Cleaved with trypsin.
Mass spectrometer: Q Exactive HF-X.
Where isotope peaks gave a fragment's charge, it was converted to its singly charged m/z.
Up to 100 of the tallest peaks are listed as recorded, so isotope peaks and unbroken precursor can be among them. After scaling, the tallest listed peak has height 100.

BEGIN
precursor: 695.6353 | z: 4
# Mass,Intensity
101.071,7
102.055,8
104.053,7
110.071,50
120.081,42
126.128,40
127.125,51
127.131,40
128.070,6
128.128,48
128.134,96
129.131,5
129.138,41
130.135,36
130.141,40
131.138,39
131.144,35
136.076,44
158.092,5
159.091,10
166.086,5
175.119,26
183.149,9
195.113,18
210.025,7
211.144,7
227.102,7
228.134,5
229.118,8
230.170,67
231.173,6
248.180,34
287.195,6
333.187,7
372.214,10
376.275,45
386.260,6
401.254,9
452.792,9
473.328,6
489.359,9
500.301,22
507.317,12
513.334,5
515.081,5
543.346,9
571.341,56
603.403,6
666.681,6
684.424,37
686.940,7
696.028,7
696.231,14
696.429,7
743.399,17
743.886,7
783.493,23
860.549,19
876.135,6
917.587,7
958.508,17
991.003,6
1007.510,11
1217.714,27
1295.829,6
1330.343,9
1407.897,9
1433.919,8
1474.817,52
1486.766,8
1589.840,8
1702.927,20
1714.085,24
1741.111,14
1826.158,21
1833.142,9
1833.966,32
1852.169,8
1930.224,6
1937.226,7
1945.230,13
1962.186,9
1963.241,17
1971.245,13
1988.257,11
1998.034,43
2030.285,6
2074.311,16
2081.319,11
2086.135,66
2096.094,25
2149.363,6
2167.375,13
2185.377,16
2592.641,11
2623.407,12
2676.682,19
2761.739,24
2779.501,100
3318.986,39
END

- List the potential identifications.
  [+229.1629]-GVNAIVYMIDAADREK[+229.1629]IEASR
Confidence in the match: confident

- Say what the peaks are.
  parent 2779.501; reporter ion 128.134; cleaved tag 230.170; b4 571.341; y11 1474.817; reporter ion 127.125; reporter ion 128.128; immonium Y 136.076; reporter ion 129.138; reporter ion 127.131; reporter ion 130.141; reporter ion 126.128; reporter ion 131.138; b5 684.424; reporter ion 130.135; reporter ion 131.144; y14 1833.966; y8 1217.714; y1 175.119; y16 2096.094; b6 783.493; b3 500.301; y13 1702.927; a4 543.346; immonium E 102.055; y12 1589.840; immonium M 104.053; y3 333.187; b1 287.195; b2 386.260; cleaved tag isotope 231.173; y1-NH3 158.092; reporter ion 129.131

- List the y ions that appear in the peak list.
  y1, y3, y8, y11, y12, y13, y14 and y16.

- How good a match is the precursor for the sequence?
  Against the calculated m/z of 695.6349, the error is +0.6 ppm.

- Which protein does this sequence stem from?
  ADP-ribosylation factor-like protein 8B (ARL8B, Q9NVJ2), residues 88 to 108.

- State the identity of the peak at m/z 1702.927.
  At m/z 1702.927: y13, corresponding to the last 13 residues (IDAADREKIEASR), charge 1+.